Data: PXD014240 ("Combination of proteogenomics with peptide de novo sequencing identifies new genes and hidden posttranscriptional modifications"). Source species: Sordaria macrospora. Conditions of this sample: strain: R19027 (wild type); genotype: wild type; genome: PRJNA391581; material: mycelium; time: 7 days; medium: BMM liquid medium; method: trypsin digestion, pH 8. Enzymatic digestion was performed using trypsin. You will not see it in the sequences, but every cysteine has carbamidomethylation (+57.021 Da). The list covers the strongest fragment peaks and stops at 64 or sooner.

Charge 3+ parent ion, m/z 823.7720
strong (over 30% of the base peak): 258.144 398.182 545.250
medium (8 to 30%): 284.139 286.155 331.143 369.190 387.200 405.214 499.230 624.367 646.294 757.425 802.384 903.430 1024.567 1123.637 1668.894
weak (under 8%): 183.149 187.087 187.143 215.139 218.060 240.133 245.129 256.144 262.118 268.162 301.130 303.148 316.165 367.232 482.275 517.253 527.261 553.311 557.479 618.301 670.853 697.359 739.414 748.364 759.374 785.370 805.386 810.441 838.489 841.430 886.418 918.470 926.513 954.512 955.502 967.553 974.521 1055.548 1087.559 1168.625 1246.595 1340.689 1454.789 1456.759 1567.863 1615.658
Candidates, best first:
* VWTIKEPIGVCGLITPWNFPAA (confidence 0.99)
PTMs: only the fixed ones
Chemical formula: C118H177N27O29S
Precursor mass error: +0.6 ppm
Share of listed intensity explained: 77%
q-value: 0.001
Protein: Succinate-semialdehyde dehydrogenase (SMACR_00212, A0A8S9A7Z7)
Protein positions: 184-205
Peptide ends: one end was not made by the enzyme
Residues whose order the peaks leave open: V1-W2, I4-E6, P7-I8, C11-G12, P16-N18, P20-A22
Explained peaks:
187.143	int. TI-28
215.139	int. TI
218.060	int. CG
240.133	y3-18
245.129	int. FP
256.144	int. PW-28
258.144	y3
262.118	int. NF
268.162	int. PIG
284.139	int. PW
286.155	b2
301.130	int. WN
316.165	int. FPA
331.143	int. CGL
367.232	int. PIGV
369.190	b3-18
387.200	b3
398.182	int. PWN
405.214	y4
482.275	b4-18
499.230	int. TPWN
527.261	int. PIGVC
545.250	int. PWNF
553.311	b10-18^2
670.853	b12^2
739.414	b6-18
757.425	b6
785.370	y7-17
802.384	y7
886.418	y8-17
903.430	y8
967.553	b8
1024.567	b9
1123.637	b10
1168.625	y11-18
1340.689	b12